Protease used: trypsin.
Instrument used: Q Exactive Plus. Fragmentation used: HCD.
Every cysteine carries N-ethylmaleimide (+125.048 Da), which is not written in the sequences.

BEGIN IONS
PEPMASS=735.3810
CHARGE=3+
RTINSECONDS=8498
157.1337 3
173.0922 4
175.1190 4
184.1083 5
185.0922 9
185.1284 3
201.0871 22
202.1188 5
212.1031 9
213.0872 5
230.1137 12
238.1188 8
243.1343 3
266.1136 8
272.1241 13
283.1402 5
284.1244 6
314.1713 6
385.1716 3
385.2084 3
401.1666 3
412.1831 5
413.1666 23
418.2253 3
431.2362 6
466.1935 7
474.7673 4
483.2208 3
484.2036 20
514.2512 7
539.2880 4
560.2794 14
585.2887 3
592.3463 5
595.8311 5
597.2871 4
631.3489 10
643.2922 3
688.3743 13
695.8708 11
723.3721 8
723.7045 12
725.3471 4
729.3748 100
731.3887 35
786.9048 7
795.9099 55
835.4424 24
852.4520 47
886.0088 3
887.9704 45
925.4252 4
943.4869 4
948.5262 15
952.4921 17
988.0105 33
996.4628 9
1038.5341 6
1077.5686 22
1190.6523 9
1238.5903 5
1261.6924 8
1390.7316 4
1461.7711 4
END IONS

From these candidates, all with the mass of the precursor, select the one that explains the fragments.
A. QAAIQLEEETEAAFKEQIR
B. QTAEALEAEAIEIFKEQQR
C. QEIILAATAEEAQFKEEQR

Choose B, QTAEALEAEAIEIFKEQQR. How many b and y ions match? 2 for A, 25 for B and 2 for C.

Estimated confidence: secure, 99%
Fragment matches: 157.1337: internal-AL-CO; 173.0922: internal-TA; 175.1190: y1; 185.1284: internal-AL; 201.0871: internal-AE; 202.1188: a2; 212.1031: b2-H2O; 213.0872: b2-NH3; 230.1137: b2; 243.1343: internal-LE; 272.1241: internal-AEA; 283.1402: b3-H2O; 284.1244: b3-NH3; 314.1713: internal-EAL; 385.2084: internal-AEAL; 401.1666: internal-EAEA; 412.1831: b4-H2O; 413.1666: b4-NH3; 418.2253: y6(2+); 431.2362: y3; 474.7673: y7(2+); 483.2208: b5-H2O; 484.2036: b5-NH3; 539.2880: y8(2+); 560.2794: y4; 595.8311: y9(2+); 597.2871: b6-NH3; 631.3489: y10(2+); 688.3743: y5; 695.8708: y11(2+); 725.3471: b7-H2O; 729.3748: p-H2O(3+); 731.3887: y12(2+); 786.9048: y13-H2O(2+); 795.9099: y13(2+); 835.4424: y6; 852.4520: y14(2+); 887.9704: y15(2+); 925.4252: b9-H2O; 943.4869: y16-H2O(2+); 948.5262: y7; 952.4921: y16(2+); 988.0105: y17(2+); 996.4628: b10-H2O; 1038.5341: y18(2+); 1077.5686: y8; 1190.6523: y9; 1238.5903: b12-H2O; 1261.6924: y10; 1390.7316: y11; 1461.7711: y12